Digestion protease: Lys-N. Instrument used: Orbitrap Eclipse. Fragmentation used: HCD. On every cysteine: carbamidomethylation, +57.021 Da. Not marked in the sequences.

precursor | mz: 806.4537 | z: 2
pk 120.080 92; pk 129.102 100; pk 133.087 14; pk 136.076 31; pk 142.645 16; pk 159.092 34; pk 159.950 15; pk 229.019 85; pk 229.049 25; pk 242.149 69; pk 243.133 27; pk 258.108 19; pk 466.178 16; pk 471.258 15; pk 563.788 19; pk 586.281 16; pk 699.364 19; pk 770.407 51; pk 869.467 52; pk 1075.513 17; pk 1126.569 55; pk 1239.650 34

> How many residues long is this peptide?
Length: 14 residues.

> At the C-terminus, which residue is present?
That is leucine or isoleucine (L/I).

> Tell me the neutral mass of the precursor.
1610.893 Da, the result of (m/z minus 1.00728) times 2.

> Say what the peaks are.
  471.26 b4
  586.28 b5
  699.36 b6
  770.41 b7
  869.47 b8
  1126.57 b10
  563.79 b10^2
  1239.65 b11
  242.15 y2-H2O
  243.13 y2-NH3

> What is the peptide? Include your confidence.
* KDQVDIAVQELLQL [99%]